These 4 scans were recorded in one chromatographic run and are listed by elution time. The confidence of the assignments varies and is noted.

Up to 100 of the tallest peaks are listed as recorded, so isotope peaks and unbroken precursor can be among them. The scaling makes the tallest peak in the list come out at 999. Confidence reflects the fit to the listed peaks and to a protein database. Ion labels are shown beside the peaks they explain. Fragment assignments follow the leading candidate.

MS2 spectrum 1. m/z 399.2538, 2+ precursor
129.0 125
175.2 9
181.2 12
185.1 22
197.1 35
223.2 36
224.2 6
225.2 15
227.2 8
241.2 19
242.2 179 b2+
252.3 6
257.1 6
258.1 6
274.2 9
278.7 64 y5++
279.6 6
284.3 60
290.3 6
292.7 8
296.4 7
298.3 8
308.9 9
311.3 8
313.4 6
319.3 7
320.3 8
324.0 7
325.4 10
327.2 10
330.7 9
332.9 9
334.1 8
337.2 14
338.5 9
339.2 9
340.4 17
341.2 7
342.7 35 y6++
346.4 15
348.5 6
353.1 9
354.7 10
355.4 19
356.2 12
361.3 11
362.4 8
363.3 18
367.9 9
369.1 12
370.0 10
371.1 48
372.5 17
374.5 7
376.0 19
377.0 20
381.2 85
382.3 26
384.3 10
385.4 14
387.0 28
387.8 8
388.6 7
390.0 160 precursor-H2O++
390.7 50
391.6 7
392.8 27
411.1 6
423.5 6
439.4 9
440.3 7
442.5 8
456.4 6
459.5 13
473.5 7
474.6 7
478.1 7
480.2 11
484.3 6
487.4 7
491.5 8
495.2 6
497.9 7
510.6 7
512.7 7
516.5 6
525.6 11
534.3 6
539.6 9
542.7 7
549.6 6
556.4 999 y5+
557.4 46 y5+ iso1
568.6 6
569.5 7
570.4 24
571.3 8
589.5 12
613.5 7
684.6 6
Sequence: LKPIGNR
Certainty: 65%
Competing matches: something unlisted [35%]

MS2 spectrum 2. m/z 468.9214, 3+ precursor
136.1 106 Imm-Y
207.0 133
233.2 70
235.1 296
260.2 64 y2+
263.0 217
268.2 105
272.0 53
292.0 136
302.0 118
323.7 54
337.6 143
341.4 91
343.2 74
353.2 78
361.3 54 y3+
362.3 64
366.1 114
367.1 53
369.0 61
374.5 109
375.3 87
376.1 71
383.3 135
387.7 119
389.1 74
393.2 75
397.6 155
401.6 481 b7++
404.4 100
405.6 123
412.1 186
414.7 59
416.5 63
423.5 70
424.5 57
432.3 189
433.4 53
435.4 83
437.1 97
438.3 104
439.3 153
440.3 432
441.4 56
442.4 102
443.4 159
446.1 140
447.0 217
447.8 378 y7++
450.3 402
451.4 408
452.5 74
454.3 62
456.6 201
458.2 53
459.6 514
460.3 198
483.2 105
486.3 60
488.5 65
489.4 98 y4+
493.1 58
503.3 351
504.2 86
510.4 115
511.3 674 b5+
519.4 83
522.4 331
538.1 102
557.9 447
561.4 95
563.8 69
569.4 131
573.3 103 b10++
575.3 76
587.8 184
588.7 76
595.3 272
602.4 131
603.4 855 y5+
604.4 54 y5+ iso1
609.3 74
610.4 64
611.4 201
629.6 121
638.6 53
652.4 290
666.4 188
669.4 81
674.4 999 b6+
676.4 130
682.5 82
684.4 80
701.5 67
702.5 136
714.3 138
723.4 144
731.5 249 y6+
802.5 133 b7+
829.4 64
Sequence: (-17.03)-QNPSTYKNKTIK
Certainty: 80%
Competing matches: something unlisted [20%]

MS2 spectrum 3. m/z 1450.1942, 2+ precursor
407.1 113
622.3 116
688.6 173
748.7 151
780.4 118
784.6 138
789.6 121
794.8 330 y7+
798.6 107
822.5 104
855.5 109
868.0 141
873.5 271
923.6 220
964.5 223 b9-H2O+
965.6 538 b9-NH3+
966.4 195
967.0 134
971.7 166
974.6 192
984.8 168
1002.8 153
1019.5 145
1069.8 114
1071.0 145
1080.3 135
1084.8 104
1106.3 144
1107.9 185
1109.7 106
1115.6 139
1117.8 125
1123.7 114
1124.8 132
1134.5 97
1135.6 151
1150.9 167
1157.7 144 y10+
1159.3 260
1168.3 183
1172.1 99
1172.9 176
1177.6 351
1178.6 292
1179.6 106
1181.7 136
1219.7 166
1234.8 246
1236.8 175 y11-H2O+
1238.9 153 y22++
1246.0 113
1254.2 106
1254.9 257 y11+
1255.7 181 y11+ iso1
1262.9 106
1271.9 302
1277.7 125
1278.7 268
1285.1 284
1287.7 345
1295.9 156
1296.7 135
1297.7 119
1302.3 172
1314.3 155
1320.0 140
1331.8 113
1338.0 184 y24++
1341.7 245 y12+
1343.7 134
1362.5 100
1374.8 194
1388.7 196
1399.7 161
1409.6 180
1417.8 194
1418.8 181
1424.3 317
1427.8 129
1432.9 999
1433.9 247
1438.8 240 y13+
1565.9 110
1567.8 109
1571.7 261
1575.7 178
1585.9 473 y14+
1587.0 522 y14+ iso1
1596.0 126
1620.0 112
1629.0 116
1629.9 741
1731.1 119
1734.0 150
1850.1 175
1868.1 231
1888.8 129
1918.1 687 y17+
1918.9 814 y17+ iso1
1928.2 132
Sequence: QPTPDKAEDNAFFPSPYSLSQYTAPK
Certainty: 90%
Precursor mass error: +0.9 ppm

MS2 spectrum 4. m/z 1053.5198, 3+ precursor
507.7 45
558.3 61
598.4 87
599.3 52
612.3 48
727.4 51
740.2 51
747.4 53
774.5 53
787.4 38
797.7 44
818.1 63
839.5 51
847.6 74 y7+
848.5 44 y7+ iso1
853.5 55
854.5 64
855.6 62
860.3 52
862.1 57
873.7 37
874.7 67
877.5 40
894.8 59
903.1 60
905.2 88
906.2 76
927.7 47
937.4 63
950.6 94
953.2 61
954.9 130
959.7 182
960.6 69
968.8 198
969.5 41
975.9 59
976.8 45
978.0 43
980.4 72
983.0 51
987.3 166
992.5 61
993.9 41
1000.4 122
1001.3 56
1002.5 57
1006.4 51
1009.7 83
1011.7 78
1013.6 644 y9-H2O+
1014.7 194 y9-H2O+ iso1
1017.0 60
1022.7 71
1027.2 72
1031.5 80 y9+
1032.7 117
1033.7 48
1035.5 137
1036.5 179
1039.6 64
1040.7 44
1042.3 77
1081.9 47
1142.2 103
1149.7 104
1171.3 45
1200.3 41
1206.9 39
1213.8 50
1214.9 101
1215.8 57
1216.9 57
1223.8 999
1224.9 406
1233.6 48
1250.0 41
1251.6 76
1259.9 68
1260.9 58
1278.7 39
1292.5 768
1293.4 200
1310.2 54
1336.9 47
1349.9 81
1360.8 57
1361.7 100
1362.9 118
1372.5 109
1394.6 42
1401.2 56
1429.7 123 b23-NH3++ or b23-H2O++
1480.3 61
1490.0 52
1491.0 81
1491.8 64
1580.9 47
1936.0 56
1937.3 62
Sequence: YPYEHHHFQSNRRIMMALQHVAQHK
Certainty: 15%
Competing matches: RPLDRAYHSAGVSIGLIHFYHM(+15.99)MNDNK [10%]; RPLDRAYHSAGVSIGLIHFYHMM(+15.99)NDNK [10%]; something unlisted [65%]

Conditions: Sample species: Staphylococcus aureus subsp. aureus str. Newman. Peptides were produced with trypsin as the protease. MS2 fragmentation method: CID. The fragment scans are low resolution (about ±0.5 m/z).